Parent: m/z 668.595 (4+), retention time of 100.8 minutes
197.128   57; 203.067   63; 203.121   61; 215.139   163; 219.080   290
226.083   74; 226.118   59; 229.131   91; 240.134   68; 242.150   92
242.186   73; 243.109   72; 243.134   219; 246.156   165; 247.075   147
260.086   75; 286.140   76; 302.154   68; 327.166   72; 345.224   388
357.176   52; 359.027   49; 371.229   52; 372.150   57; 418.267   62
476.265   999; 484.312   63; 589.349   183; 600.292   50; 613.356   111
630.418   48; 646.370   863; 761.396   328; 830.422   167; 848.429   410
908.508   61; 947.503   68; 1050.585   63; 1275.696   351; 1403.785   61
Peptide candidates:
1. IENQEGVDNIKEILEVSDGLMVAR 0.90
Mods: none; Theoretical neutral mass: 2670.3534 Da; Bond coverage: 10 of 23; Protein: Pyruvate kinase (pyk, A0A0B6AVB4); Protein positions: 221-244
Identified fragments:
internal-SD: 203.07
a2: 215.14
y2-NH3: 229.13
internal-IK: 242.19
internal-NQ: 243.11
b2: 243.13
y2: 246.16
internal-SDG: 260.09
internal-EGV: 286.14
internal-GLM: 302.15
y3: 345.22
b3: 357.18
internal-IKE: 371.23
internal-ENQ: 372.15
y4: 476.27
internal-IKEI: 484.31
y5: 589.35
y6: 646.37
y7: 761.40
y8-H2O: 830.42
y8: 848.43
y9: 947.50
Another precursor seems to contribute: DMAGLLKPQAAYDLVSALK [z=3] - b2 247.08, y4 418.27, y6 630.42, y8 908.51, y10 1050.59, y12 1275.70, y13 1403.79

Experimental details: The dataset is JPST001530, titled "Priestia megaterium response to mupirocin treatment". The sample under study is from Priestia megaterium NBRC 15308 = ATCC 14581. The sample: strain: NBRC 15308 (ATCC 14581). Proteins were cut into peptides with trypsin. The mass spectrometer used for acquisition was Q Exactive.